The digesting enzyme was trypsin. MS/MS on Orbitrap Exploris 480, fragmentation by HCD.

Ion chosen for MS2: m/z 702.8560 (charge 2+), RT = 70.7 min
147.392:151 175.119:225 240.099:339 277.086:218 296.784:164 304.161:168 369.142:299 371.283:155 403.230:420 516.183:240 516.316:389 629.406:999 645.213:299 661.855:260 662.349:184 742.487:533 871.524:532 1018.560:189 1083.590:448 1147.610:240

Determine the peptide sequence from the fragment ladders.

For precursor m/z 702.8560 and charge 2+: neutral mass 1403.697 Da.

y series, reading in from the C-terminus, initial value water plus a proton (19.018):
y1 175.119: +156.101 = R
y2 304.161: +129.042 = E
y3 403.230: +99.069 = V
y4 516.316: +113.086 = L/I
y5 629.406: +113.090 = L/I
y6 742.487: +113.081 = L/I
y7 871.524: +129.037 = E
y8 1018.560: +147.036 = M(+15.99)
y9 1147.610: +129.050 = E
From the last y ion up to MH+: 257.09 = a gap consistent with C(+57.02) + P, or E + Q

Putting the steps together: {257.09}EM(ox)ELLLVER. This is not a full sequence. L is written for L/I.

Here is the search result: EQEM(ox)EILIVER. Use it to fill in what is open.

- EQ: calculated 257.101, observed 257.09
Peptide mass: 1403.697 Da (calculated).

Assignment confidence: almost certain
What each peak is: 629.406 (y5), 742.487 (y6), 871.524 (y7), 403.230 (y3), 516.316 (y4), 240.099 (b2-H2O), 645.213 (b5-H2O), 369.142 (b3-H2O), 516.183 (b4-H2O), 1147.610 (y9), 175.119 (y1), 277.086 (EM(ox) internal), 1018.560 (y8), 304.161 (y2)